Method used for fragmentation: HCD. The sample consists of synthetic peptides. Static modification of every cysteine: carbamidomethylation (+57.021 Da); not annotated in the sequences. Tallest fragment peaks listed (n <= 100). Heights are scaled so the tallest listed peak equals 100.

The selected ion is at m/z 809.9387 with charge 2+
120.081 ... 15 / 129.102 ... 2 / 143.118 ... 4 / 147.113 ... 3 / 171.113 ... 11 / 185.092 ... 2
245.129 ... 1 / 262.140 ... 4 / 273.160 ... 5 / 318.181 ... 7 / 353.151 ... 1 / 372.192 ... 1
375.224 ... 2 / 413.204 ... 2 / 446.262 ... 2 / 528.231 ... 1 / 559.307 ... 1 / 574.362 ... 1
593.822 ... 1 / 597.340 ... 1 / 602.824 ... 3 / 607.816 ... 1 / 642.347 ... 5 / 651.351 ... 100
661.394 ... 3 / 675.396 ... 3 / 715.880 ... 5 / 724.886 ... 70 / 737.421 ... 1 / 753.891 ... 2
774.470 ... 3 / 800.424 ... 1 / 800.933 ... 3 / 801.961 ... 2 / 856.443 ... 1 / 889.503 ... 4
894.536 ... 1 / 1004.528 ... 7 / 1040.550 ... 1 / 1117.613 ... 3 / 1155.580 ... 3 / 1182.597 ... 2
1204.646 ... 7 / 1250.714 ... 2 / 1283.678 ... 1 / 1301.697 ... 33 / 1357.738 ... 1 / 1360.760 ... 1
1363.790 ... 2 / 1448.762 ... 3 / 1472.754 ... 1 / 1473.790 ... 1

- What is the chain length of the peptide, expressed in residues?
  The peptide has 15 residues.

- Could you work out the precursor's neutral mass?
  Neutral mass: 1617.863 Da; formula: (m/z − 1.00728) × 2.

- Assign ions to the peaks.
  [(147.113, "y1"), (262.140, "y2"), (375.224, "y3"), (446.262, "y4"), (574.362, "y5"), (661.394, "y6"), (774.470, "y7"), (889.503, "y8"), (1004.528, "y9"), (1117.613, "y10"), (559.307, "y10^2+"), (1204.646, "y11"), (602.824, "y11^2+"), (1301.697, "y12"), (651.351, "y12^2+"), (1448.762, "y13"), (724.886, "y13^2+"), (171.113, "b2"), (318.181, "b3"), (1357.738, "b13"), (1472.754, "b14"), (129.102, "y1-H2O"), (593.822, "y11-H2O^2+"), (1283.678, "y12-H2O"), (642.347, "y12-H2O^2+"), (715.880, "y13-H2O^2+"), (597.340, "b6-H2O"), (143.118, "a2"), (800.933, "parent-H2O^2+"), (185.092, "internal PS"), (245.129, "internal FP"), (413.204, "internal PSLD"), (528.231, "internal PSLDD"), (120.081, "imm. F")]

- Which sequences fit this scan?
  AVFPSLDDISKALDK
Estimated confidence: confident, 99%